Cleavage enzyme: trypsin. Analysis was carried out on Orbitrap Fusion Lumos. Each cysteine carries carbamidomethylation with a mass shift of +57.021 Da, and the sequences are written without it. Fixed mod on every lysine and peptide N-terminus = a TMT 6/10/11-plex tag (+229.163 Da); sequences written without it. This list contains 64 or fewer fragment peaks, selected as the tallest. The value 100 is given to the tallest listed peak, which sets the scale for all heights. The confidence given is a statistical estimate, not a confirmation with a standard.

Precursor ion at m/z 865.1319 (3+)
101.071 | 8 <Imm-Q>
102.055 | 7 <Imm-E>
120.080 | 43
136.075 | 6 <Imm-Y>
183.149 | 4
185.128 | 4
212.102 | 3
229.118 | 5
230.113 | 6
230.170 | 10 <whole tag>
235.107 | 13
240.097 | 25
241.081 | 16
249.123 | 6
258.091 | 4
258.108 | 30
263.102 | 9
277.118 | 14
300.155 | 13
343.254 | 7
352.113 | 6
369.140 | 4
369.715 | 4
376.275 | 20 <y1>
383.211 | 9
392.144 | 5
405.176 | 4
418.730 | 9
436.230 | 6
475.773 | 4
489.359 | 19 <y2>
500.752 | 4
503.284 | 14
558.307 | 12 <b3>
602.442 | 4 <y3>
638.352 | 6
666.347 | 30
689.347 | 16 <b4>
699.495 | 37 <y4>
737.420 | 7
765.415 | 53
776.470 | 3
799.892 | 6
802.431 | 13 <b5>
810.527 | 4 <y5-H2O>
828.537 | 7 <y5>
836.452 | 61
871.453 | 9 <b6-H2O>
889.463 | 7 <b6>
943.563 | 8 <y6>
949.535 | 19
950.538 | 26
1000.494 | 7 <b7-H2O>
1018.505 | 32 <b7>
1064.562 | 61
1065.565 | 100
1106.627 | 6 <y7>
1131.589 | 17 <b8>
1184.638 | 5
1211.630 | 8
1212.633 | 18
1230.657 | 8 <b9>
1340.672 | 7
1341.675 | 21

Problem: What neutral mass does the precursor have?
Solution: 2592.374 Da = 3 × (m/z − 1.00728).

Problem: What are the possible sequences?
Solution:
1. NVDMLSELVQEYDEPILK (prob. 99%)

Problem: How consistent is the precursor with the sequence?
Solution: Referenced to the computed m/z of 865.1327, the error is -0.9 ppm.

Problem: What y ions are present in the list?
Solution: y1, y2, y3, y4, y5, y6 and y7.